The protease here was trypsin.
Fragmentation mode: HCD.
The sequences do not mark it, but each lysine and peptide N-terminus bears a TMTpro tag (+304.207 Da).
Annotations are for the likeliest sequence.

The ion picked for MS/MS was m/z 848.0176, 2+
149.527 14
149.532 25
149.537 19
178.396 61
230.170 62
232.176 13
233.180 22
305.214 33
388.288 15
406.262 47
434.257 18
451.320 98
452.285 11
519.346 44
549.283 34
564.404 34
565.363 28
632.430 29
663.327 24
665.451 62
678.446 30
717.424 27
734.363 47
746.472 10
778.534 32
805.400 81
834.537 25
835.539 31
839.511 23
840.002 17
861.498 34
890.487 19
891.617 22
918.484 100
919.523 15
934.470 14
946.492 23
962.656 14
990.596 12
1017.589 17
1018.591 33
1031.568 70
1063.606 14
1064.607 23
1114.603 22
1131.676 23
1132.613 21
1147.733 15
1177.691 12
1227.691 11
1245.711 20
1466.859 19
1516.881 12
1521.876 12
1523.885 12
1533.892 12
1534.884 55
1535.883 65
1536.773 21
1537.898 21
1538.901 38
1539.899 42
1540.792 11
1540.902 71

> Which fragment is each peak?
305.214 whole tag | 406.262 b1 | 451.320 y1 | 519.346 b2 | 565.363 y2 | 632.430 b3 | 678.446 y3 | 746.472 b4 | 834.537 y5 | 839.511 prec-NH3 2+ | 861.498 b5 | 1017.589 b7 | 1063.606 y7 | 1227.691 b9-NH3

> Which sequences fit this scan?
TLINDGVLNK (secure)